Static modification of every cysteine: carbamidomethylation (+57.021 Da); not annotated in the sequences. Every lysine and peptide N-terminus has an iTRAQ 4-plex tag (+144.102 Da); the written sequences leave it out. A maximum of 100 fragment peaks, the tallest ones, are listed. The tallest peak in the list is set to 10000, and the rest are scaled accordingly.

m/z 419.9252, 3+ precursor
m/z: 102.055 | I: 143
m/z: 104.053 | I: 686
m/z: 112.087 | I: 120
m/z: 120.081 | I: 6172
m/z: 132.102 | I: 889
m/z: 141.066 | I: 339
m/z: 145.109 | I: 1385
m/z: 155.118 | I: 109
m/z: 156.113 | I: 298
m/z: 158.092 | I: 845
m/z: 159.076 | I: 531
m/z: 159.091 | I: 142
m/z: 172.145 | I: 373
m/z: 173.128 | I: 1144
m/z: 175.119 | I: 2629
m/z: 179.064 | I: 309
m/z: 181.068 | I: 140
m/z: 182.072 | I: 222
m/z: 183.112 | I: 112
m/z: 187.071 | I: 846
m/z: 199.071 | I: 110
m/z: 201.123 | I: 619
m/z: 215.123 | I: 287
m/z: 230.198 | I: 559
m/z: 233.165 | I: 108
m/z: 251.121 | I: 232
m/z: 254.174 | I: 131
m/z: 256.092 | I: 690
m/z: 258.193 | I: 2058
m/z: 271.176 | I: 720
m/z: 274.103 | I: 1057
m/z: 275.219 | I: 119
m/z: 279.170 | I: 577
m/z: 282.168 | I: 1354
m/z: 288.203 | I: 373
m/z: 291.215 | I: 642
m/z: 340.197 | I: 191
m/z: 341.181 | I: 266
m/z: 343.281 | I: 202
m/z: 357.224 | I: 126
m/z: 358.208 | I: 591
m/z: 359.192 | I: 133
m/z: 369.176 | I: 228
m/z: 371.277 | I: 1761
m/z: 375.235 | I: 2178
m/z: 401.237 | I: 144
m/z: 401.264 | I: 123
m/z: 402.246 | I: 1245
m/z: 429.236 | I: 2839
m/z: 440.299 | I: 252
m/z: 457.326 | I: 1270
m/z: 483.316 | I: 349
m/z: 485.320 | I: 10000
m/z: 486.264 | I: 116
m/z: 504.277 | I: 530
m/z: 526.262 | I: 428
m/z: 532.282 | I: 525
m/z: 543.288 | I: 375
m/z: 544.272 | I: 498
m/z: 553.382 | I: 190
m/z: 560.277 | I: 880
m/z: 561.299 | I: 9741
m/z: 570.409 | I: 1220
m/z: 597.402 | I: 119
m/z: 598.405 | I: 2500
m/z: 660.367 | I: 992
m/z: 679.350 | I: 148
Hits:
1. LINLVGESLR, firm, 99%
Chemical formula: C53[13C]3H100N15[15N]O16
Monoisotopic mass: 1256.7574 Da
Explained intensity: 68%
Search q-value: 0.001
Neutral mass: 1256.754 Da
Fragment annotation:
ion	m/z
imm. E	102.055
imm. R-NH3	112.087
whole tag	145.109
y1-NH3	158.092
internal-GE-CO	159.076
internal-SL-CO	173.128
y1	175.119
internal-SL-H2O	183.112
internal-GE	187.071
internal-SL	201.123
a1	230.198
internal-GES-H2O	256.092
b1	258.193
y2-NH3	271.176
internal-GES	274.103
y2	288.203
a2	343.281
y3-H2O	357.224
y3-NH3	358.208
b2	371.277
y3	375.235
a3	457.326
b3	485.320
y4-H2O	486.264
y4	504.277
y5-H2O	543.288
y5-NH3	544.272
y5	561.299
a4	570.409
b4	598.405
y6	660.367

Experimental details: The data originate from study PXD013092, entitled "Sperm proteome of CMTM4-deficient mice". Taxonomy: Mus musculus. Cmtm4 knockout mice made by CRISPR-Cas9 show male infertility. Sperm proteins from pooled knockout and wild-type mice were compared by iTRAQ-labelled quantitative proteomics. Conditions of this sample: material: sperm; itraq mix: Cmtm4 knockout and wild type. Protease for the digest: trypsin. Data were collected on Q Exactive.